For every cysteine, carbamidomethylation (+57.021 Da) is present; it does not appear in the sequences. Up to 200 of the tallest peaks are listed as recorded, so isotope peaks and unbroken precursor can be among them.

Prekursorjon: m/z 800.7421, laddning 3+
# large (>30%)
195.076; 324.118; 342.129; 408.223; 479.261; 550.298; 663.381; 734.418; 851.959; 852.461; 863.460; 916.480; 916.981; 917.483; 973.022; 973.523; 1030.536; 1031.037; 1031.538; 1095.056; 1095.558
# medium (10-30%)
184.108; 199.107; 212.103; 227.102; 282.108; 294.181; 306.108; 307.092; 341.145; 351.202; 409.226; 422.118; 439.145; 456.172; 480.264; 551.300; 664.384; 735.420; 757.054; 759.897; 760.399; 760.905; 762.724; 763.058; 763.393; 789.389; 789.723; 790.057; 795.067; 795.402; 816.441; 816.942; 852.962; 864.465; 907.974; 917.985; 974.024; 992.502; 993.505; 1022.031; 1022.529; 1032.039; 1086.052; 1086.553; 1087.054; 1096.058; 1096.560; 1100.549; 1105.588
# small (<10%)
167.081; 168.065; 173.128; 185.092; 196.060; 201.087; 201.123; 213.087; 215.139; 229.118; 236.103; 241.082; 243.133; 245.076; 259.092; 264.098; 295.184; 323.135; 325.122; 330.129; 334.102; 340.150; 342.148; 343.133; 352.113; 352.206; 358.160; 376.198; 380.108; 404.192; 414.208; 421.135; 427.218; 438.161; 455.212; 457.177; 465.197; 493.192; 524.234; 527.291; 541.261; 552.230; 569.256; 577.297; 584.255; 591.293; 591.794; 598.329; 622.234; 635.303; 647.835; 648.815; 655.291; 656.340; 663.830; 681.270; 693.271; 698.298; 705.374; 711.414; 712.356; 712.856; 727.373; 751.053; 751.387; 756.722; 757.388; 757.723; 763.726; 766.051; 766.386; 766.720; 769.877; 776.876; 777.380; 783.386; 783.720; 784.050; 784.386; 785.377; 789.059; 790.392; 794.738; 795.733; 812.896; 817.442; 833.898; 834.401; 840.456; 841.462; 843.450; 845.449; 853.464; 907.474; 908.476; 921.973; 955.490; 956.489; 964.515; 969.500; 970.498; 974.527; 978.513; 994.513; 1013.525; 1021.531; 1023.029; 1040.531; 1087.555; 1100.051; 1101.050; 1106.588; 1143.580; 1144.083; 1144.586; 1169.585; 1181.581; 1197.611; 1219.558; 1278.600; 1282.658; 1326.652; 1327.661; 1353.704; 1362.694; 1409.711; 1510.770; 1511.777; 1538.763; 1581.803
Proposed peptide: NPEDLEAIRQELEEALAAGGFK, confident, 99%
Elemental formula: C104H166N28O37
Calculated monoisotopic mass: 2399.1969 Da
Matched intensity: 79%
Bonds covered: 19 of 21
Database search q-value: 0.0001
Species: Coprothermobacter proteolyticus
Neutral mass: 2399.204 Da
Order taken from the database: Q10-E11, F21-K22
Labelled peaks:
a2: 184.108
b2-NH3: 195.076
internal PE-CO: 199.107
internal EA: 201.087
internal DL-CO: 201.123
b2: 212.103
internal LE-CO: 215.139
internal PE: 227.102
internal DL: 229.118
internal EE-H2O: 241.082
internal LE: 243.133
internal ED: 245.076
internal EE: 259.092
y2: 294.181
y2 13C: 295.184
b3-H2O: 323.135
b3-NH3: 324.118
b3-NH3 13C: 325.122
internal EEA: 330.129
internal EDL-H2O: 340.150
b3: 341.145
internal PED: 342.129
b3 13C: 342.148
internal PED 13C: 343.133
y3: 351.202
y3 13C: 352.206
internal EDL: 358.160
y4: 408.223
y4 13C: 409.226
internal RQE: 414.208
b4-H2O: 438.161
b4-NH3: 439.145
internal PEDL: 455.212
b4: 456.172
b4 13C: 457.177
y5: 479.261
y5 13C: 480.264
internal IRQE: 527.291
a5: 541.261
y6: 550.298
y6 13C: 551.300
b5-NH3: 552.230
b5: 569.256
internal PEDLE: 584.255
internal PEDLEA: 655.291
y7: 663.381
y7 13C: 664.384
b6-NH3: 681.270
b6: 698.298
y8: 734.418
y8 13C: 735.420
y14-NH3++: 751.387
y14++: 759.897
y14++ 13C: 760.399
y14++ 13C2: 760.905
y21+++: 762.724
y21+++ 13C: 763.058
y21+++ 13C2: 763.393
y21+++ 13C3: 763.726
precursor-H2O+++: 794.738
precursor-H2O+++ 13C: 795.067
precursor-H2O+++ 13C2: 795.402
precursor-H2O+++ 13C3: 795.733
y15++: 816.441
y15++ 13C: 816.942
y15++ 13C2: 817.442
b14++: 833.898
b14++ 13C: 834.401
y16-NH3++: 843.450
y9-H2O: 845.449
y16++: 851.959
y16++ 13C: 852.461
y16++ 13C2: 852.962
y16++ 13C3: 853.464
y9: 863.460
y9 13C: 864.465
y17-H2O++: 907.474
y17-NH3++: 907.974
y17-NH3++ 13C: 908.476
y17++: 916.480
y17++ 13C: 916.981
y17++ 13C2: 917.483
y17++ 13C3: 917.985
y18-NH3++: 964.515
y18++: 973.022
y18++ 13C: 973.523
y18++ 13C2: 974.024
y18++ 13C3: 974.527
y10: 992.502
y10 13C: 993.505
y10 13C2: 994.513
y19-H2O++: 1021.531
y19-H2O++ 13C: 1022.031
y19-H2O++ 13C2: 1022.529
y19-H2O++ 13C3: 1023.029
y19++: 1030.536
y19++ 13C: 1031.037
y19++ 13C2: 1031.538
y19++ 13C3: 1032.039
y20-H2O++: 1086.052
y20-H2O++ 13C: 1086.553
y20-H2O++ 13C2: 1087.054
y20-H2O++ 13C3: 1087.555
y20++: 1095.056
y20++ 13C: 1095.558
y20++ 13C2: 1096.058
y20++ 13C3: 1096.560
y11: 1105.588
y11 13C: 1106.588
y21++: 1143.580
y21++ 13C: 1144.083
y21++ 13C2: 1144.586
b11-NH3: 1278.600
y13: 1362.694

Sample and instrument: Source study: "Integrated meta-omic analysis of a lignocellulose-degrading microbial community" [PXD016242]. Sample details: organism: SEM1b microbial consortium (Ruminiclostridium thermocellum, Coprothermobacter proteolyticus, Methanothermobacter thermautotrophicus and others); material: cells from culture; medium: spruce cellulose medium; time: 18 h. The protease used was trypsin. Instrument: Q Exactive (fragmentation by HCD).